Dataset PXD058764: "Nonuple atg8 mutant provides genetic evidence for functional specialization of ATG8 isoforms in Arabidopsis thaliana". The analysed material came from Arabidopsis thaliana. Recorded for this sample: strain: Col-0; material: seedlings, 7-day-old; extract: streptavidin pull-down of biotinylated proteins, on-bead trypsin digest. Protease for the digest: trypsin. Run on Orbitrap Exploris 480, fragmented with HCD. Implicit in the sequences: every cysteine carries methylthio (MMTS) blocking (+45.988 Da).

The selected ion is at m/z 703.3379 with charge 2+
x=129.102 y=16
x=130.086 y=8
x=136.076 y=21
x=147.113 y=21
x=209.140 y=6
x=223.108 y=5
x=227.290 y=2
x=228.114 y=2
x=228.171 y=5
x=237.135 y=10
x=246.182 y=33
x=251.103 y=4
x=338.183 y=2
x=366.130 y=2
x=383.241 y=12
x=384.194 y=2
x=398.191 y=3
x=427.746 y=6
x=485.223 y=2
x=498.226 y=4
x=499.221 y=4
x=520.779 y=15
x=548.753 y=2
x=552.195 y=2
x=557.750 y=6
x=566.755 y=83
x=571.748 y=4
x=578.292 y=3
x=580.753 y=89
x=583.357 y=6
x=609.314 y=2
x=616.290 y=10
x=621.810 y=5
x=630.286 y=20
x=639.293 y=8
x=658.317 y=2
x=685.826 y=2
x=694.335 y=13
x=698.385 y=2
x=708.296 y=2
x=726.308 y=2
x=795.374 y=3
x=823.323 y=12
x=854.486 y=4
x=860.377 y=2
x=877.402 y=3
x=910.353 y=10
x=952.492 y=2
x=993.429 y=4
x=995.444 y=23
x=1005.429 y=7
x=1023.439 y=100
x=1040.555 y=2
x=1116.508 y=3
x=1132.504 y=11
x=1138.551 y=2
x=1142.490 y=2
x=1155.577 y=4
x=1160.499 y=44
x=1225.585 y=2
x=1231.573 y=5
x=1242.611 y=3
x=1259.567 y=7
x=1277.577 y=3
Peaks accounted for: y1 147.113, y2 246.182, y3 383.241, y5 583.357, y6 698.385, y7 854.486, y7²⁺ 427.746, y9 1040.555, y9²⁺ 520.779, y10 1155.577, y10²⁺ 578.292, y11 1242.611, y11²⁺ 621.810, b2 251.103, b3 366.130, b5 552.195, b6 708.296, b7 823.323, b8 910.353, b9 1023.439, b10 1160.499, b10²⁺ 580.753, b11 1259.567, b11²⁺ 630.286, y1-H2O 129.102, y1-NH3 130.086, y2-H2O 228.171, y8-NH3 952.492, y10-NH3 1138.551, y11-NH3 1225.585, b9-H2O 1005.429, b10-H2O 1142.490, b10-H2O²⁺ 571.748, a2 223.108, a9 995.444, a10 1132.504, a11 1231.573, precursor-H2O²⁺ 694.335, HV-CO internal 209.140, HV internal 237.135, SLH internal 338.183, imm Y 136.076
Best hit: YSDADRDSLHVK
ID confidence: 0.99
Other possibilities: none
Mods: none
Theoretical neutral mass: 1404.6634 Da
Precursor error: -1.5 ppm
Cleavages seen: 10 of 11
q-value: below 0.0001
Neutral mass: 1404.661 Da
Residues whose order the peaks leave open: A4-D5